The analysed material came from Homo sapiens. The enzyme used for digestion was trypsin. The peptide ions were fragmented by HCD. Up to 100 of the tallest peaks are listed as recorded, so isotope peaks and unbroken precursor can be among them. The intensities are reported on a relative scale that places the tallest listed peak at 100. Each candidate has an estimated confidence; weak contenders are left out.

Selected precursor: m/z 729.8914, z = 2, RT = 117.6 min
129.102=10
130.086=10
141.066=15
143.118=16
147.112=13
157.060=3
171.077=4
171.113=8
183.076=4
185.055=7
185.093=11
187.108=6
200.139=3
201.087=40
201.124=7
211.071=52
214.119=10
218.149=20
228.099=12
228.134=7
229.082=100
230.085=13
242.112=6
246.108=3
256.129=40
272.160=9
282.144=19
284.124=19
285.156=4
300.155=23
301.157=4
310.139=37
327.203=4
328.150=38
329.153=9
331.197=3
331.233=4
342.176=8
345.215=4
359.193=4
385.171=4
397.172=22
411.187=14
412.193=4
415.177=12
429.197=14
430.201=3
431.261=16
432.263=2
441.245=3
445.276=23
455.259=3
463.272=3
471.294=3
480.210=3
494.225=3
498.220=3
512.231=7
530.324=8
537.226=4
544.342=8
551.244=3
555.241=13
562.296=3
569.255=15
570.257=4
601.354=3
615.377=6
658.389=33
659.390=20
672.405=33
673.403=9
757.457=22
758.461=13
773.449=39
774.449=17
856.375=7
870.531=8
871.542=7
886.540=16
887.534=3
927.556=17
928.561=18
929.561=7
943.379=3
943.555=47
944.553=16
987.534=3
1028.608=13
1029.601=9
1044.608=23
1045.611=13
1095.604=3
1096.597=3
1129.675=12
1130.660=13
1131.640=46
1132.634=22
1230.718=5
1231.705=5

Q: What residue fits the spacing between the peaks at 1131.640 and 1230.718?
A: The spacing comes out at 99.078. That corresponds to valine (V), residue mass 99.068.

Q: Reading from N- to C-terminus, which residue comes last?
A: Lysine, K.

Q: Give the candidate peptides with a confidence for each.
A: (ac)-DAVSTGLTGAVNLAK (0.99)

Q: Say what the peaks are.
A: b2 (229.082); b2-H2O (211.071); y10 (943.555); y12 (1131.640); a2 (201.087); y8 (773.449); b3 (328.150); b3-H2O (310.139); y7 (672.405); y11 (1044.608); y4 (445.276); a3 (300.155); y12 13C (1132.634); b4-H2O (397.172); y2 (218.149); y8 13C (774.449); int. AV-CO (143.118); y9 (886.540); y10 13C (944.553); b6-H2O (555.241); b2 13C (230.085); y11 13C (1045.611); y1 (147.112); b4 (415.177); int. STG-H2O (228.099); int. VN (214.119); y1-H2O (129.102); y1-NH3 (130.086); b3 13C (329.153); y7 13C (673.403); int. TGL (272.160); int. GAVN (342.176); y5 (544.342); int. AV (171.113); y2-NH3 (201.124); int. NL (228.134); int. VS (187.108); y6 (615.377); y13 (1230.718); y3 (331.233); int. AVST (359.193); a3 13C (301.157); int. VNL (327.203); int. AVN (285.156); y2-H2O (200.139); b5-H2O (498.220); y10-H2O²⁺ (463.272); int. STG (246.108)

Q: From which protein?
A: Perilipin-4 (PLIN4, Q96Q06), residues 896 to 910.